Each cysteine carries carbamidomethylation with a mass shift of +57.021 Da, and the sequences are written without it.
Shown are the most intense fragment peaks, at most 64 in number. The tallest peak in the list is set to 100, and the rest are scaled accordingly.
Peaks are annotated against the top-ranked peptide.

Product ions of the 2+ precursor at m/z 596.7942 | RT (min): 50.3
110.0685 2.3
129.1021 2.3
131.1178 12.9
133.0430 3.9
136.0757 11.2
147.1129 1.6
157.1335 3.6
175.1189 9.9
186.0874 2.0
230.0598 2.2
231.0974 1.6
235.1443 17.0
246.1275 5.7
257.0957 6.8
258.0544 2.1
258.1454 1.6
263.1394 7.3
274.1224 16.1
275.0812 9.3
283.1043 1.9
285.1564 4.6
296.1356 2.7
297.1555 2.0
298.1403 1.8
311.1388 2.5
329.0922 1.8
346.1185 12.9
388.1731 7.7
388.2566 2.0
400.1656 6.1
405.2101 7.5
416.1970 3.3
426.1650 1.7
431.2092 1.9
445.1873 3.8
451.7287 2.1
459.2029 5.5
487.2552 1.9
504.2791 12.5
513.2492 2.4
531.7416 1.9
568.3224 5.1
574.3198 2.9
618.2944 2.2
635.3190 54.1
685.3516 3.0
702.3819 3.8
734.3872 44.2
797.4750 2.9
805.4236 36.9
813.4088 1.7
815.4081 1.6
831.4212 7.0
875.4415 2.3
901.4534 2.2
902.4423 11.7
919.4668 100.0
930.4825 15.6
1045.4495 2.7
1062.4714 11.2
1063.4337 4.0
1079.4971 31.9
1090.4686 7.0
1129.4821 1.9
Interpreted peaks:
  133.0430 immonium C(cam)
  175.1189 y1
  186.0874 NA internal
  231.0974 TE internal
  246.1275 a2
  274.1224 b2
  275.0812 CN internal
  285.1564 NAV internal
  346.1185 CNA internal
  405.2101 y3
  416.1970 NAVM internal
  431.2092 a4
  445.1873 CNAV internal
  451.7287 y8-NH3 2+
  459.2029 b4
  487.2552 y4-NH3
  504.2791 y4
  531.7416 y9-NH3 2+
  618.2944 y5-NH3
  635.3190 y5
  734.3872 y6
  805.4236 y7
  901.4534 y8-H2O
  902.4423 y8-NH3
  919.4668 y8
  1062.4714 y9-NH3
  1079.4971 y9
ID: ICNAVMVTER, probability 99%
Modified residues: only the fixed ones; Molecular formula: C48H85N15O16S2; Monoisotopic mass: 1191.5740 Da
Likely co-fragmented peptide: YVVEQADLQK/2 at m/z 596.81, with y1 147.1129, b2 263.1394, y3 388.2566, y5 574.3198, y6 702.3819, y7 831.4212

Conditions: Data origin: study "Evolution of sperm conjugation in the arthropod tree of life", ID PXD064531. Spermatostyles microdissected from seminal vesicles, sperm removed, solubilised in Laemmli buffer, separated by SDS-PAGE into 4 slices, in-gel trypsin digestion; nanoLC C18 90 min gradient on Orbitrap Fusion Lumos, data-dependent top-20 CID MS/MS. Peptides were generated by digestion with trypsin. Acquired on Orbitrap Fusion Lumos.